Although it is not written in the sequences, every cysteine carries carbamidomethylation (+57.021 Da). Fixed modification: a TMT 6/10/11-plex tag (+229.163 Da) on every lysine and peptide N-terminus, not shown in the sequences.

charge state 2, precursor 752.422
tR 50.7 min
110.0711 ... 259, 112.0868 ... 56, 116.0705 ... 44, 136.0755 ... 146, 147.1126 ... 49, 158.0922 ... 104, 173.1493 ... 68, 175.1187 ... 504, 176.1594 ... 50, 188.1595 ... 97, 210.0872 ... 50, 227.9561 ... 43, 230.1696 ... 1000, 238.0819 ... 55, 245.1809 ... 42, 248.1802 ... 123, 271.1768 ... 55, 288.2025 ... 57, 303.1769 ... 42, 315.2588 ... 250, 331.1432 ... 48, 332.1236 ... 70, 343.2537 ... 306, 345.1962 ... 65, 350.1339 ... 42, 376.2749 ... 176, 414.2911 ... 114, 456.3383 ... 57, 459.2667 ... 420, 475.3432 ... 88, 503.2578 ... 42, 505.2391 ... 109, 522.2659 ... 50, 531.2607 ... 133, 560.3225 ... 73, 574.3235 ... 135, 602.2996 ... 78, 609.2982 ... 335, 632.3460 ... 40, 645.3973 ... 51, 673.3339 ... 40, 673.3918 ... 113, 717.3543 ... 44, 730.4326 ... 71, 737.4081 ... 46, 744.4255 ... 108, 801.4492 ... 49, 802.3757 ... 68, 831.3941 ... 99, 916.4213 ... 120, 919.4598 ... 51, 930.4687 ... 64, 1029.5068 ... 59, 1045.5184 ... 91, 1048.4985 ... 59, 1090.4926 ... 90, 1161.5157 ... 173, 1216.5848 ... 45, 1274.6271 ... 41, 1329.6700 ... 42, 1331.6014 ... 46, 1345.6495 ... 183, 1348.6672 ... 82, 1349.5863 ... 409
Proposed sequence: DADAAENIVK
Match confidence: probable, 90%
PTMs: only the fixed ones
Molecular formula: C59[13C]8H112N14[15N]2O22
Bond coverage: 8 of 9
Species: Drosophila melanogaster
Neutral mass: 1502.829 Da
Order taken from the database: A2-D3
Annotation: y1 +K at 376.2749, y2 +V at 475.3432, b1 +D at 345.1962, b3 +AD at 531.2607, b4 +A at 602.2996, b5 +A at 673.3339, b6 +E at 802.3757, b7 +N at 916.4213, b8 +I at 1029.5068, intact tag at 230.1696

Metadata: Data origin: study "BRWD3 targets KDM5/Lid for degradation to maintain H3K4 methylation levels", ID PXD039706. Sample from Drosophila melanogaster. Digestion was done with trypsin. How were the spectra acquired? On Orbitrap Fusion, using HCD.